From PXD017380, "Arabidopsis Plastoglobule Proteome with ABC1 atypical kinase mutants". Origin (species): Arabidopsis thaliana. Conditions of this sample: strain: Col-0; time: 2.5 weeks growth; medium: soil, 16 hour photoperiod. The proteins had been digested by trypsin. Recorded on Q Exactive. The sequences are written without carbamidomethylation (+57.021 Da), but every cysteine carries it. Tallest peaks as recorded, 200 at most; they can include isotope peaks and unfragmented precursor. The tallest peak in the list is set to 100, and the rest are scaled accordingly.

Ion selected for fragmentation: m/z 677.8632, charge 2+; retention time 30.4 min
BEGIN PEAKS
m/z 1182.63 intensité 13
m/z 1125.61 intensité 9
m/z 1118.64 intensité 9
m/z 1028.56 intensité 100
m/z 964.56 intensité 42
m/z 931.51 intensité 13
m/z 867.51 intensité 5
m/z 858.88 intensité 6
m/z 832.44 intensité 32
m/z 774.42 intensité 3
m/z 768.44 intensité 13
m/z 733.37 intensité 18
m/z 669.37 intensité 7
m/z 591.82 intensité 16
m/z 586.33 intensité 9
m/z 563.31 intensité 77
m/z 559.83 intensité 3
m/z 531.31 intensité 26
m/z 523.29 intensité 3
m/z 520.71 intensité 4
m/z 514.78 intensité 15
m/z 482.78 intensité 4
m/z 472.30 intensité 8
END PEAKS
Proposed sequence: TAGPPVVM[Oxidation]NPISR
Assignment confidence: 99%
Lower-ranked matches: -
Chemical formula: C58H99N17O18S | Calculated monoisotopic mass: 1353.7075 Da | Intensity explained: 95% | Bonds covered: 7 of 12 | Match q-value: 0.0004
Fragment matches:
482.78: y9-CH4SO(2+)
514.78: y9(2+)
523.29: b6
531.31: y10-CH4SO(2+)
563.31: y10(2+)
586.33: y5
591.82: y11(2+)
669.37: y6-CH4SO
733.37: y6
768.44: y7-CH4SO
832.44: y7
867.51: y8-CH4SO
931.51: y8
964.56: y9-CH4SO
1028.56: y9
1118.64: y11-CH4SO
1125.61: y10
1182.63: y11